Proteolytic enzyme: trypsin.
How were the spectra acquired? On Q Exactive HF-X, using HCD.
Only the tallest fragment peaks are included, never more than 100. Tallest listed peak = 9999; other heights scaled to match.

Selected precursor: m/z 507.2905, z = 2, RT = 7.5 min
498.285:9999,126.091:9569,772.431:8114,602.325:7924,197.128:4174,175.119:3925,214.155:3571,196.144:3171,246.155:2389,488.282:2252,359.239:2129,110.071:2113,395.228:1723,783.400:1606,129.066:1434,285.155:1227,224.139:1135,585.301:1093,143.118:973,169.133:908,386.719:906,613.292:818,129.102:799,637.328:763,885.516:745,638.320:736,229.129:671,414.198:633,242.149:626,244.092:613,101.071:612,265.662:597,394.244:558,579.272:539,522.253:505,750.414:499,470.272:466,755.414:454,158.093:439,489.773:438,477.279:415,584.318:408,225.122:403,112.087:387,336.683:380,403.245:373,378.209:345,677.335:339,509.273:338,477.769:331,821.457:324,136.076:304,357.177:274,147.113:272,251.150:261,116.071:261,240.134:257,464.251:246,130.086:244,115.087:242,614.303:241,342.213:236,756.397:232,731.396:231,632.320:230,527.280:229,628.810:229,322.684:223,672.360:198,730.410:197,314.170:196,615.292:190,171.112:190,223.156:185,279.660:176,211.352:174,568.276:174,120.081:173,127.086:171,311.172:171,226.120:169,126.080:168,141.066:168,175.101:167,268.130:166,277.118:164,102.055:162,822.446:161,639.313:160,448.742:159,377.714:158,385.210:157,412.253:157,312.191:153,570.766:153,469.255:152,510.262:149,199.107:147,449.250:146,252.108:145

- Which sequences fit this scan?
  QIK(ac)NEIAR [secure, 99%]

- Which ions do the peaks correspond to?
  * 498.285 = p-H2O++
* 126.091 = immonium K(ac)-NH3
* 772.431 = y6
* 602.325 = y5
* 175.119 = y1
* 214.155 = a2
* 246.155 = y2
* 488.282 = y4
* 359.239 = y3
* 395.228 = b3-NH3
* 285.155 = internal K(ac)N
* 224.139 = b2-H2O
* 585.301 = y5-NH3
* 143.118 = immonium K(ac)
* 386.719 = y6++
* 637.328 = b5-H2O
* 885.516 = y7
* 638.320 = b5-NH3
* 229.129 = y2-NH3
* 414.198 = internal K(ac)NE
* 242.149 = b2
* 244.092 = internal NE
* 101.071 = a1
* 394.244 = b3-H2O
* 750.414 = b6-H2O
* 470.272 = y4-H2O
* 158.093 = y1-NH3
* 584.318 = y5-H2O
* 225.122 = b2-NH3
* 112.087 = immonium R-NH3
* 378.209 = y6-NH3++
* 509.273 = b4-NH3
* 821.457 = b7-H2O
* 357.177 = internal NEI
* 342.213 = y3-NH3
* 527.280 = internal IK(ac)NE
* 314.170 = internal EIA
* 102.055 = immonium E
* 377.714 = y6-H2O++
* 412.253 = b3

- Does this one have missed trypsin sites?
  It has none.